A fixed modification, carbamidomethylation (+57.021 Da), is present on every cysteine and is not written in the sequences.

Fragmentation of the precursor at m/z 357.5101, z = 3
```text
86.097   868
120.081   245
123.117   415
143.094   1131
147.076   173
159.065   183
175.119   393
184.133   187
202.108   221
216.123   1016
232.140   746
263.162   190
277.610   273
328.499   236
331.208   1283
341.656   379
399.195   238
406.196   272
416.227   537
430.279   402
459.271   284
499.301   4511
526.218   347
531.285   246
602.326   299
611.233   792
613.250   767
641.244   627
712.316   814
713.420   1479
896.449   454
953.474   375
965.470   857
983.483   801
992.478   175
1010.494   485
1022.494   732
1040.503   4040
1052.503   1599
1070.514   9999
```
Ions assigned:
mz,ion
175.12,y1+ +R
232.14,y2+ +G
331.21,y3+ +V
430.28,y4+ +V
399.20,y7++ +LE[+37.9469]S
896.45,y8+ +V
983.48,y9+ +S
328.50,y9+++
641.24,b6+
499.30,y5-H2O+
965.47,y9-H2O+
147.08,a2+
613.25,a6+
1070.51,precursor+
86.10,immonium L/I
Possible identities:
1) SSVLESVVGR, carrying a calcium ion in place of two protons (+37.947 Da) at an undetermined site (0.90)
Protein's organism: Arabidopsis thaliana

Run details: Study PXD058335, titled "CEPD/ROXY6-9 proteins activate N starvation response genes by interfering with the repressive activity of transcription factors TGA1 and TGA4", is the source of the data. Sample from Arabidopsis thaliana. The peptides come from proteins digested with trypsin. MS used: Q Exactive HF. The software merged each recognised isotope cluster into one peak at charge 1.